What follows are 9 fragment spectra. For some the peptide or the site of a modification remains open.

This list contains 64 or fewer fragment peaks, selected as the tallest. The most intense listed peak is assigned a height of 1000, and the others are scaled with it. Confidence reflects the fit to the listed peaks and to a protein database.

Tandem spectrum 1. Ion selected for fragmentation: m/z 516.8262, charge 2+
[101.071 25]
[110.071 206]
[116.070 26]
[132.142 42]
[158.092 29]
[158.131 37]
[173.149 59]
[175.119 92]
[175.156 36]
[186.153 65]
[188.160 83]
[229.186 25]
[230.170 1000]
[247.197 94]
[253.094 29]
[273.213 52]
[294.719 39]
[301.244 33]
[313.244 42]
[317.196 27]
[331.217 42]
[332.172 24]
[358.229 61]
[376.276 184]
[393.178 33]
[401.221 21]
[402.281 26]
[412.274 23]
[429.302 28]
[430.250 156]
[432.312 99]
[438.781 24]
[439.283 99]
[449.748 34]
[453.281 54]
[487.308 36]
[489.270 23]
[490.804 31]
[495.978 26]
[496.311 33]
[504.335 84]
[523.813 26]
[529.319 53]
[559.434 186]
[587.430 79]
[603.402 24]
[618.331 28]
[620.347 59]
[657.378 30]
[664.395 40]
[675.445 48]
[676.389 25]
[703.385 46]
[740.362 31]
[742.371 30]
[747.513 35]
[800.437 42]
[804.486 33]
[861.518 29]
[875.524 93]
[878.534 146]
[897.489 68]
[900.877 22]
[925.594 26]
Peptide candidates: none found

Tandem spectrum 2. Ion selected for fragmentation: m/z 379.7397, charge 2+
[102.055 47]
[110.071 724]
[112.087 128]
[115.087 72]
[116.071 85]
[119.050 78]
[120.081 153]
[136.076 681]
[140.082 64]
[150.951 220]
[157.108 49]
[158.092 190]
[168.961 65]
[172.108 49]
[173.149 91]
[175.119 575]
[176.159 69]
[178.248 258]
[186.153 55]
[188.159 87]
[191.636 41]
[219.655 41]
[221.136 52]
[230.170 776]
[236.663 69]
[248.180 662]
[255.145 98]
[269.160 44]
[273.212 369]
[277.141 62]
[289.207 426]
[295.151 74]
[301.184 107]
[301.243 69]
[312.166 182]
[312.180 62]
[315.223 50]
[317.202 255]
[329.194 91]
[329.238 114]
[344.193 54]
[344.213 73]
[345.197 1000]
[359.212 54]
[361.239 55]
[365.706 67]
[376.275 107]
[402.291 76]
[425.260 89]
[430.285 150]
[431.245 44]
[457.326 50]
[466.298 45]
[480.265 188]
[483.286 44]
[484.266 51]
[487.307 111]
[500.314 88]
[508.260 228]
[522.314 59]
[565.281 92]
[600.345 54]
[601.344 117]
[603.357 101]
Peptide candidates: not identified

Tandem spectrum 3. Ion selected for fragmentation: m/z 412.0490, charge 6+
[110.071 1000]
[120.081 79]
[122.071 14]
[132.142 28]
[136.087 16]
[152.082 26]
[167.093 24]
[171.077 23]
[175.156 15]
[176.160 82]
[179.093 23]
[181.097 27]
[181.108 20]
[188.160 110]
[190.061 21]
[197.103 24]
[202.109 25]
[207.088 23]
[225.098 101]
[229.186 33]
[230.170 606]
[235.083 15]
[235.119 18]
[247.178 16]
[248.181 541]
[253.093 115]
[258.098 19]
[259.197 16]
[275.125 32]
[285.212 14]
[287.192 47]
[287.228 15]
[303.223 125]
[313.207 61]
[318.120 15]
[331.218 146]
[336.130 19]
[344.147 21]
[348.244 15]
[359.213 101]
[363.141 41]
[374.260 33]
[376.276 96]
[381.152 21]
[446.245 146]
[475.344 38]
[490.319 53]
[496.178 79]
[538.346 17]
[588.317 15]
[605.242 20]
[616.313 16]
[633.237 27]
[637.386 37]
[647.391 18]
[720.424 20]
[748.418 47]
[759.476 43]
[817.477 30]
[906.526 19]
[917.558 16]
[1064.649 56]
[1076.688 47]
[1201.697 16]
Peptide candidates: not identified

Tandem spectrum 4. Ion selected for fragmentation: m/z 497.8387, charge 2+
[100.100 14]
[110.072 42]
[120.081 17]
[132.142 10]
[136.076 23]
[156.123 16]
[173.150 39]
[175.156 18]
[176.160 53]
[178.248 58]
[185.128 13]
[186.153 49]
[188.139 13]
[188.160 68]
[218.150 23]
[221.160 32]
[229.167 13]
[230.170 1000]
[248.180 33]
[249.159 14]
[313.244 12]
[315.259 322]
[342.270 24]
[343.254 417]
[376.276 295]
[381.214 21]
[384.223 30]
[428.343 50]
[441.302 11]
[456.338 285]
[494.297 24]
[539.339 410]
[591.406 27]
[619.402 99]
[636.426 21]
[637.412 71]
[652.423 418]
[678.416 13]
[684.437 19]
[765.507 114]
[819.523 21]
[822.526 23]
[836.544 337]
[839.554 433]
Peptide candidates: no peptide assigned

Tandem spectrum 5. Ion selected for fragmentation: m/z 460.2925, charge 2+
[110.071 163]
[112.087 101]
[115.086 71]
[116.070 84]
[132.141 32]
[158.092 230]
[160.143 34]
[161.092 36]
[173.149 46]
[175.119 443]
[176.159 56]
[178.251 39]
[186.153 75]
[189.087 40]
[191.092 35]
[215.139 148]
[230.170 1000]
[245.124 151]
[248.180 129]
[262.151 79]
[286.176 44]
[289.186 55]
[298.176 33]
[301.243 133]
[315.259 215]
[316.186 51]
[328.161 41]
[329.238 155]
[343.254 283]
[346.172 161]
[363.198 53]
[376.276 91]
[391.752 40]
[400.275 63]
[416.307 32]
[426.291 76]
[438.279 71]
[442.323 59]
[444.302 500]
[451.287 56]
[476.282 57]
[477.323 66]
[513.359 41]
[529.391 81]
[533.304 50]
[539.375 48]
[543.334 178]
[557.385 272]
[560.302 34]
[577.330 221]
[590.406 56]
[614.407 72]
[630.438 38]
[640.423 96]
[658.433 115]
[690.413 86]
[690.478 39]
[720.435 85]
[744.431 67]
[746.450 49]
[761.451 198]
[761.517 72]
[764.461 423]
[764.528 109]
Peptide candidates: none found

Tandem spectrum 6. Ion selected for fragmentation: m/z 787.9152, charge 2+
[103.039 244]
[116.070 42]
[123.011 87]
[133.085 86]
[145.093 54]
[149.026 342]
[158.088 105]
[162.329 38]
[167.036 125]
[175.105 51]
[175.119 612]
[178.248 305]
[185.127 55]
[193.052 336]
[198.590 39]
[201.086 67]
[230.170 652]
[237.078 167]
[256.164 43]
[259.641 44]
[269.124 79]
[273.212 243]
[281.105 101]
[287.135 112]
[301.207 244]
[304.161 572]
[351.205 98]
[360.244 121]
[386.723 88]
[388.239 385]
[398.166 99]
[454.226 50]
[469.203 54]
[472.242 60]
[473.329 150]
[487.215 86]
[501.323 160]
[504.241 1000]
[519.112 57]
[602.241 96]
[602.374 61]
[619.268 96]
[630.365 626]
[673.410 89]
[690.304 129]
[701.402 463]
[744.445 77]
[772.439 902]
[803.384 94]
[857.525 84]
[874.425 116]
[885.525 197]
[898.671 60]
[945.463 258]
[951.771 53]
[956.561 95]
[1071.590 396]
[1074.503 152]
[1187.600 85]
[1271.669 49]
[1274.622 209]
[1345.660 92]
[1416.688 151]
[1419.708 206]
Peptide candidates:
* [TMT6plex]-ATDLDQEVK[Acetyl]ER - 0.30
Marked peaks:
ion	m/z
tag ion	230.17
b4	630.37
y1	175.12
y2	304.16
y7	945.46
b1	301.21
a1	273.21
y10	1274.62
y2-NH3	287.14
a4	602.37
b9	1271.67

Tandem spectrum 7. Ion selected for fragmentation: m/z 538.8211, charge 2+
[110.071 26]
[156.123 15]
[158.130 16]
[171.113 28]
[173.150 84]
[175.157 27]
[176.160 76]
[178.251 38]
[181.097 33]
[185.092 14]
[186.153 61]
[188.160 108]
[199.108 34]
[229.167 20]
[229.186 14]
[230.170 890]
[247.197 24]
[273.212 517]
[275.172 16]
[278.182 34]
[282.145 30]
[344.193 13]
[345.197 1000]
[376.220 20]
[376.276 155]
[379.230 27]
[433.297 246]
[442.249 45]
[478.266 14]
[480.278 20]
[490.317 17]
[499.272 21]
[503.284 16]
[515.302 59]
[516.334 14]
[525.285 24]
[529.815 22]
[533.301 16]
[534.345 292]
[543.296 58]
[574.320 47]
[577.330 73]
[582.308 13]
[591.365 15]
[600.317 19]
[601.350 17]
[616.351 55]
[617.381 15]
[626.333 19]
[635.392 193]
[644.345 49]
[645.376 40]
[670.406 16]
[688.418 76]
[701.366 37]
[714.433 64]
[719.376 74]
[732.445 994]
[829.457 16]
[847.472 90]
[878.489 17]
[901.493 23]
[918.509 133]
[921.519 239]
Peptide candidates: not identified

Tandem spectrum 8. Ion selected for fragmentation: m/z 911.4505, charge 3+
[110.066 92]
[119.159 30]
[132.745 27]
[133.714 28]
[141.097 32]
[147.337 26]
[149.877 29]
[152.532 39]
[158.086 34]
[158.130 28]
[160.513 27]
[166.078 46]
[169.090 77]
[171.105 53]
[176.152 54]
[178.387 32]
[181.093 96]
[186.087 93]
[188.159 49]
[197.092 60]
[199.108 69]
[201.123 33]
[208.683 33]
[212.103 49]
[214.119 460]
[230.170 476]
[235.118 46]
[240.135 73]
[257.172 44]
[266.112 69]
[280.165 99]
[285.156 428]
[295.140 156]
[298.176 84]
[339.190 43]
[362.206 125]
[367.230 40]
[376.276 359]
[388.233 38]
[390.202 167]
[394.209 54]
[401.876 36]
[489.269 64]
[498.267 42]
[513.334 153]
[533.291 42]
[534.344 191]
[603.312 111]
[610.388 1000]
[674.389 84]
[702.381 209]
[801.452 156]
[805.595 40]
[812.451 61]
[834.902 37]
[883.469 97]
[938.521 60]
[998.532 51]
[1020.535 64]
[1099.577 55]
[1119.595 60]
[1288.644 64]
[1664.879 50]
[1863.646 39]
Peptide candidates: unassigned

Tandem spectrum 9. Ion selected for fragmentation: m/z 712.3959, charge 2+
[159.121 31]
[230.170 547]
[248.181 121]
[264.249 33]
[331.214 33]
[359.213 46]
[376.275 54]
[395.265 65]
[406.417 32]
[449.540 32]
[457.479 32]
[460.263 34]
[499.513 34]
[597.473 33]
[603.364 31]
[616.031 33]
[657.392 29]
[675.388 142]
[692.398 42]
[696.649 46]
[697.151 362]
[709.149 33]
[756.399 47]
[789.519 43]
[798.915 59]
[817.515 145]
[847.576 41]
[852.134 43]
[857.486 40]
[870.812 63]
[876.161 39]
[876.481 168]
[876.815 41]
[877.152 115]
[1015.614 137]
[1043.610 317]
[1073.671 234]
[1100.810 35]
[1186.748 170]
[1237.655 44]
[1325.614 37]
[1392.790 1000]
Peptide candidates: no confident match

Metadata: In terms of species, the sample is from Homo sapiens. Peptides were produced with trypsin as the protease. The peptides were measured on Q Exactive.